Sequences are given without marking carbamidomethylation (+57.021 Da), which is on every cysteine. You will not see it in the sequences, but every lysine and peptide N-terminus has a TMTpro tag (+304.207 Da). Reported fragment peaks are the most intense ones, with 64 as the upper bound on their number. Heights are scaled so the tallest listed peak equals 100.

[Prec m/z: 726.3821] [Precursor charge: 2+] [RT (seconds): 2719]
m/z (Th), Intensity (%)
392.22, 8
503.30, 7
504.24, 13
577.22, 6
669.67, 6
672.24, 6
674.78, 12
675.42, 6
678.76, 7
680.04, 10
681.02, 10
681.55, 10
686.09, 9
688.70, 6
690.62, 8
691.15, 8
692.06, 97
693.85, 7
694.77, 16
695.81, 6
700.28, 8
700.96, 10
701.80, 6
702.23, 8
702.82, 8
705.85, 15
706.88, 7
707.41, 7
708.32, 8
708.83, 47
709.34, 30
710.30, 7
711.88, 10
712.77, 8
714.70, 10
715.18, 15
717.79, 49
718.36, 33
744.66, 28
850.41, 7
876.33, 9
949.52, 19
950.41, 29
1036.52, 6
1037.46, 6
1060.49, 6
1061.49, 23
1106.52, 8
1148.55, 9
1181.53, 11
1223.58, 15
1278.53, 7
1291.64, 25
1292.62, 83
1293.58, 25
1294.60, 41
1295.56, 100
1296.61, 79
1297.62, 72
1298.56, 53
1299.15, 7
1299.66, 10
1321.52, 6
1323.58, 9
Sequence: SGQCLVSSGPR - 65%; none of these - 35%
Neutral mass: 1450.750 Da
Identified fragments: 503.30 -> y5, 715.18 -> y7, 1060.49 -> y10, 392.22 -> b1, 577.22 -> b3, 850.41 -> b5, 949.52 -> b6, 1036.52 -> b7, 1106.52 -> b8-NH3, 709.34 -> a4, 717.79 -> precursor-H2O^2+, 718.36 -> precursor-NH3^2+

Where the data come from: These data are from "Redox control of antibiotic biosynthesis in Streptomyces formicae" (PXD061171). Sample organism: Streptomyces formicae. Proteolysis: trypsin. Precursors were fragmented using CID; instrument: Orbitrap Eclipse. MS2 resolution: low (0.5 m/z tolerance).